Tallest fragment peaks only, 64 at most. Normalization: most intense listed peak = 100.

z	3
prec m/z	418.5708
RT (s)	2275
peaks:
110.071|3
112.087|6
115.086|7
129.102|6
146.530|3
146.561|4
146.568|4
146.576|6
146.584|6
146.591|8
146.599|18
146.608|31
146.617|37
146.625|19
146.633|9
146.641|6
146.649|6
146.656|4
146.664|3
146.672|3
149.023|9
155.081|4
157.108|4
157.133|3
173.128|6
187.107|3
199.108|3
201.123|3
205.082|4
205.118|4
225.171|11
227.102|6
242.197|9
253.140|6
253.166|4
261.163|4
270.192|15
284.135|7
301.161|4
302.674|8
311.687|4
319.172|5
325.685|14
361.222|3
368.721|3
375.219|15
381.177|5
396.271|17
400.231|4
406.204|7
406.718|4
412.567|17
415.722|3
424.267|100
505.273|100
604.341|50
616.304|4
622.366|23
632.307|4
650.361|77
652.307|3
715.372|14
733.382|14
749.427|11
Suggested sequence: RLPGPEVSGRSV
Conf.: 0.99
Other contenders: none
Modified residues: none; Chemical formula: C53H92N18O17; Monoisotopic mass: 1252.6888 Da; Error: +1.4 ppm; Cleavages seen: 7 of 11; Source protein: NADH dehydrogenase (ubiquinone) complex I, assembly factor 6 (NDUFAF6, Q330K2); Residues whose order the peaks leave open: R1-L2, P3-G4, S8-G9, S11-V12
Peak labels:
mz,ion
112.087,Imm-R-NH3
155.081,internal-PG
187.107,y2-H2O
199.108,internal-PE-CO
205.118,y2
227.102,internal-PE
242.197,a2
253.140,y5++
253.166,b2-NH3
261.163,b5++
270.192,b2
301.161,internal-SGR
302.674,y6++
325.685,b6++
361.222,y3
375.219,b7++
381.177,internal-PGPE
396.271,a4
400.231,y4-H2O
406.718,y8-H2O++
412.567,precursor-H2O+++
415.722,y8++
424.267,b4
505.273,y5
604.341,y6
622.366,a6
650.361,b6
715.372,y7-H2O
733.382,y7
749.427,b7

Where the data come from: organism=Homo sapiens. The peptides were not produced by a protease digestion step. Mass spectrometer: Orbitrap Fusion. Fragmentation method: HCD.